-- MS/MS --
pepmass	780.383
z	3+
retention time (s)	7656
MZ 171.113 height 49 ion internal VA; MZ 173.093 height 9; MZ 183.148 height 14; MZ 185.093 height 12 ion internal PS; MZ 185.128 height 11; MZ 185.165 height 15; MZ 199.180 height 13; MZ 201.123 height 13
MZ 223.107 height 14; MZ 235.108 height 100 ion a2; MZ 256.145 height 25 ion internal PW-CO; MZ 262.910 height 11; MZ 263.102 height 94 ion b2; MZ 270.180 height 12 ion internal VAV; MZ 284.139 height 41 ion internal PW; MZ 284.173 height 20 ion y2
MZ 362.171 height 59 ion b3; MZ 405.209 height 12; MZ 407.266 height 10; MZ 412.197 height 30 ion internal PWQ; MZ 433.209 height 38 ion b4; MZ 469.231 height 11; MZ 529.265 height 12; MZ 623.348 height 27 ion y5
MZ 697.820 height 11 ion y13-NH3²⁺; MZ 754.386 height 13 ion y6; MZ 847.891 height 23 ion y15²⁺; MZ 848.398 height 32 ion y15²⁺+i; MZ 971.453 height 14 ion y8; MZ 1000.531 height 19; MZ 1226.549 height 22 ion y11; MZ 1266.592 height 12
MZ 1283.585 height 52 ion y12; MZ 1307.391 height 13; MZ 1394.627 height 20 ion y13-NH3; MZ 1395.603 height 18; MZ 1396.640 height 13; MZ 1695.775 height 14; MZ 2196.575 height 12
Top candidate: DFVAVLPWQGPSAC(cam)GMPELHK
Certainty: 99%
Formula: C106H159N27O29S2; Share of listed intensity explained: 74%; Cleavages seen: 10 of 20; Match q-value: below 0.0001; Protein match: Phosphogluconate dehydratase (edd1, Q1LB15)

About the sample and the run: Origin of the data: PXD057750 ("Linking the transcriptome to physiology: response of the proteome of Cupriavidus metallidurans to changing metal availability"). organism=Cupriavidus metallidurans CH34. Proteolytic enzyme: trypsin. Spectra were recorded on Orbitrap Exploris 480 using HCD fragmentation.